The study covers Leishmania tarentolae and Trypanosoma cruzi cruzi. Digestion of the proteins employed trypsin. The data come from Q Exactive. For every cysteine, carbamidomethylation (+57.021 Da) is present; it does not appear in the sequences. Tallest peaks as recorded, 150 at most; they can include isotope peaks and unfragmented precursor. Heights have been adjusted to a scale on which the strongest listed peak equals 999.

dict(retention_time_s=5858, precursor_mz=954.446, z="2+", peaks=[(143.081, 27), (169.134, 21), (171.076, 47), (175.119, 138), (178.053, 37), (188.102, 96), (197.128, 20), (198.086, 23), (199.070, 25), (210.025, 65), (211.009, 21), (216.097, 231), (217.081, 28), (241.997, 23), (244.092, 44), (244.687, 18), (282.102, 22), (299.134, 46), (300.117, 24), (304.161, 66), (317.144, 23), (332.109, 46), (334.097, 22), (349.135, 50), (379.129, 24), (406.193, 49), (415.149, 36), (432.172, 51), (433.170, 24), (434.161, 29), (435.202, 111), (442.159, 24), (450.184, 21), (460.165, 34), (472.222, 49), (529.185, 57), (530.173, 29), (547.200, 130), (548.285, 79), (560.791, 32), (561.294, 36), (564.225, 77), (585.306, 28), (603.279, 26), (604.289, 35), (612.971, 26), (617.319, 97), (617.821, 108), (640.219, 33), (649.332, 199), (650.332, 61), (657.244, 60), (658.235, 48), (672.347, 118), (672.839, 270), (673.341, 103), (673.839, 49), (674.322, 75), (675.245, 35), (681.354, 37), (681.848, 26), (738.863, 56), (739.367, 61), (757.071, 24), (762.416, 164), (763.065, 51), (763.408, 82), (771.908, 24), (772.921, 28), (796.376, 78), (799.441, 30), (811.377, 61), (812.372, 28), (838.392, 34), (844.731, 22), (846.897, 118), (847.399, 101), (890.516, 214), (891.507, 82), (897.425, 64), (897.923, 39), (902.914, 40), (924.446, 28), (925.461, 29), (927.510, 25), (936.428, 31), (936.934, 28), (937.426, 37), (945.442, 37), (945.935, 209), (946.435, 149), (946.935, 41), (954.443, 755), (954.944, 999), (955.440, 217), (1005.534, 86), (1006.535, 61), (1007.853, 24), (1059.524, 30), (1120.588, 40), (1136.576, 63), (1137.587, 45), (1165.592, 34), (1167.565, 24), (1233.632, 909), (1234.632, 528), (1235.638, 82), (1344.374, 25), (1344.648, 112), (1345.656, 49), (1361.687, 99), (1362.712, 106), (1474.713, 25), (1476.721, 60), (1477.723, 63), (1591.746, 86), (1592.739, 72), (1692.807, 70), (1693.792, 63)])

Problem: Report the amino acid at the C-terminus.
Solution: The residue is arginine (R).

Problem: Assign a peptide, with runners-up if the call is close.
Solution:
1. NTTDDQPMDKLTLMER (0.99)

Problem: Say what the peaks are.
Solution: 175.119 (y1), 188.102 (a2), 198.086 (b2-H2O), 199.070 (b2-NH3), 216.097 (b2), 217.081 (internal TD), 244.092 (internal DQ), 299.134 (b3-H2O), 300.117 (b3-NH3), 304.161 (y2), 317.144 (b3), 332.109 (internal TDD), 415.149 (b4-NH3), 432.172 (b4), 435.202 (y3), 460.165 (internal TDDQ), 472.222 (internal PMDK), 529.185 (b5-H2O), 530.173 (b5-NH3), 547.200 (b5), 548.285 (y4), 585.306 (internal PMDKL), 617.319 (y10++), 617.821 (y10++ iso1), 649.332 (y5), 650.332 (y5 iso1), 657.244 (b6-H2O), 658.235 (b6-NH3), 672.347 (y11-H2O++), 672.839 (y11-NH3++), 673.341 (y11-NH3++ iso1), 673.839 (y11-NH3++ iso2), 681.354 (y11++), 738.863 (y12++), 739.367 (y12++ iso1), 762.416 (y6), 796.376 (y13++), 838.392 (y14-NH3++), 846.897 (y14++), 847.399 (y14++ iso1), 890.516 (y7), 897.425 (y15++), 897.923 (y15++ iso1), 945.442 (precursor-H2O++), 945.935 (precursor-NH3++), 946.435 (precursor-NH3++ iso1), 946.935 (precursor-NH3++ iso2), 954.443 (precursor++), 954.944 (precursor++ iso1), 955.440 (precursor++ iso2), 1005.534 (y8), 1006.535 (y8 iso1), 1136.576 (y9), 1137.587 (y9 iso1), 1233.632 (y10), 1234.632 (y10 iso1), 1235.638 (y10 iso2), 1344.648 (y11-NH3), 1345.656 (y11-NH3 iso1), 1361.687 (y11), 1476.721 (y12), 1477.723 (y12 iso1), 1591.746 (y13), 1592.739 (y13 iso1), 1692.807 (y14)

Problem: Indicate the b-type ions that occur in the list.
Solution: b2, b3, b4 and b5.

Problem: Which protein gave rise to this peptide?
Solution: Uncharacterized protein (C3747_31g243, A0A2V2X2M0, Trypanosoma cruzi), residues 90 to 105 (not unique: other genes encoding it, 1).